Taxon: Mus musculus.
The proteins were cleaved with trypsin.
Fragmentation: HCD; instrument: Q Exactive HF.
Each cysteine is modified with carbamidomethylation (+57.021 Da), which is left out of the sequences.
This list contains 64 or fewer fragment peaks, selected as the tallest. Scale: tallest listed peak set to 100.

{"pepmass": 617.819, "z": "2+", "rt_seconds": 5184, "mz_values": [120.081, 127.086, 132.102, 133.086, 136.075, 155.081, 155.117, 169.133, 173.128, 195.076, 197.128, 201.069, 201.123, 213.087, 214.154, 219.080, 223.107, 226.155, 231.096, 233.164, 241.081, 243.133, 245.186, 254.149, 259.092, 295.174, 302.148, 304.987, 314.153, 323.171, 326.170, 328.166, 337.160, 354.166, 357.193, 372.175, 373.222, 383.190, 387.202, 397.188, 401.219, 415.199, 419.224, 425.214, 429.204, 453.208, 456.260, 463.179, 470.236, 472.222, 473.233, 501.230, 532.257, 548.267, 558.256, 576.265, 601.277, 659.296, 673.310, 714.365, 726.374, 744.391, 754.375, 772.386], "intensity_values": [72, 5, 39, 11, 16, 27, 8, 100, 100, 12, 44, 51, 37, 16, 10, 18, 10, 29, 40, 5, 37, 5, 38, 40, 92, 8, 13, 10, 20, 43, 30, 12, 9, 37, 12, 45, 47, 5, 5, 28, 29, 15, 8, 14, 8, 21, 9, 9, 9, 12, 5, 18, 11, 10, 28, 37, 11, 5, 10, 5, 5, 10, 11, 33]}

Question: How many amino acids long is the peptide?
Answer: Length: 11 residues.

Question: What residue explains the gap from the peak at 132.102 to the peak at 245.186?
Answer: Difference 113.084, in line with leucine or isoleucine (L/I) (residue mass 113.084).

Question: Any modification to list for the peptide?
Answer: No modifications to list.

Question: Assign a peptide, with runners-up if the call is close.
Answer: EEIFGPVMSIL
Reliability: confident, 99%
Other candidates: n/a

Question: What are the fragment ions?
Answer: {"259.092": "b2", "120.081": "imm F", "372.175": "b3", "254.149": "GPV internal", "231.096": "a2", "132.102": "y1", "245.186": "y2", "354.166": "b3-H2O", "241.081": "b2-H2O", "576.265": "b5", "772.386": "b7", "401.219": "FGPV internal", "558.256": "b5-H2O", "501.230": "b4-H2O", "415.199": "PVMS internal", "302.148": "FGP internal", "328.166": "PVM internal", "754.375": "b7-H2O", "548.267": "a5", "744.391": "a7"}

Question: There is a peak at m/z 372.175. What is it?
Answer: mz=372.175; ion=b3; description=the first 3 residues (EEI), charge 1+